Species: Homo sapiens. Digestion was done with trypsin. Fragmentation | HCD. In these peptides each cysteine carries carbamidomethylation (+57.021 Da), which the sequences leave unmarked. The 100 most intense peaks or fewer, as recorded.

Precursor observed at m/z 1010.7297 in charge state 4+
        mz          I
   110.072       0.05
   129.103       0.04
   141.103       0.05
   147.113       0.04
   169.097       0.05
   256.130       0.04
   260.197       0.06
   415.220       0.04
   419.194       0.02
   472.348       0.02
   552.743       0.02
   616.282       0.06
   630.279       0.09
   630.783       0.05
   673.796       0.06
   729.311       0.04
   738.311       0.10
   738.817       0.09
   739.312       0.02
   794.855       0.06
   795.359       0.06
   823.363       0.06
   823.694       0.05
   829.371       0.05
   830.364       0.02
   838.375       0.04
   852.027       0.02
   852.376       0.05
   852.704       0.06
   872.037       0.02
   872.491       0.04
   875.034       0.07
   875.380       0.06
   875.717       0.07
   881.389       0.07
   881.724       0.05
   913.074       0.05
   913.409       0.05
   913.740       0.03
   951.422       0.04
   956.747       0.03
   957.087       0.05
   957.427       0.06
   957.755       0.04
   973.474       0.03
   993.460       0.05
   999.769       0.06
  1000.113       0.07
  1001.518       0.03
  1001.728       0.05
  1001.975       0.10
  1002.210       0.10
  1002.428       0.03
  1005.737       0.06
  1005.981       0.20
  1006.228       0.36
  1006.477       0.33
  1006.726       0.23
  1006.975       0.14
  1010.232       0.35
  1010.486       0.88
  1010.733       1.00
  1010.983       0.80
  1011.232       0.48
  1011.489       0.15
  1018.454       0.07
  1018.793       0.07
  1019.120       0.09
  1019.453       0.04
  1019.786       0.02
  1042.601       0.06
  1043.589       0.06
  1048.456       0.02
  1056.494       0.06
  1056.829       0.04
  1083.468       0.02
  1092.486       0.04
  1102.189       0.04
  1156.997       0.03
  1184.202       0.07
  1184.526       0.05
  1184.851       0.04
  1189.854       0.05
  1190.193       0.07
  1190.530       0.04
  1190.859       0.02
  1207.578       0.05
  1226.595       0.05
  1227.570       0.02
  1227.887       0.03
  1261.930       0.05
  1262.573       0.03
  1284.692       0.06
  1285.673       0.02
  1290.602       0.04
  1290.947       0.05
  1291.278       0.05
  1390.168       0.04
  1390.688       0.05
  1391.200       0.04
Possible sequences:
  [Acetyl]-AGSYTSQHSYHSELSYQESFHSSINQGLNNGDLVLK 90%
Theoretical neutral mass: 4038.8620 Da
Protein: V-set and immunoglobulin domain-containing protein 8 (VSIG8, P0DPA2)
Peak annotations:
- p-H2O^4+, 1006.228
- p-NH3^4+, 1006.477
- p-NH3^4+ iso1, 1006.726
- p-NH3^4+ iso2, 1006.975
- y2, 260.197
- y10, 1042.601
- y12, 1284.692
- y34^3+ iso2, 1291.278
- imm(H), 110.072
- y34^3+ iso1, 1290.947
- y1, 147.113
- y34^3+, 1290.602
- y8, 872.491
- y1-H2O, 129.103
- y25^2+, 1390.168
- b33^3+, 1227.887
- y4, 472.348
- b15-H2O^2+, 830.364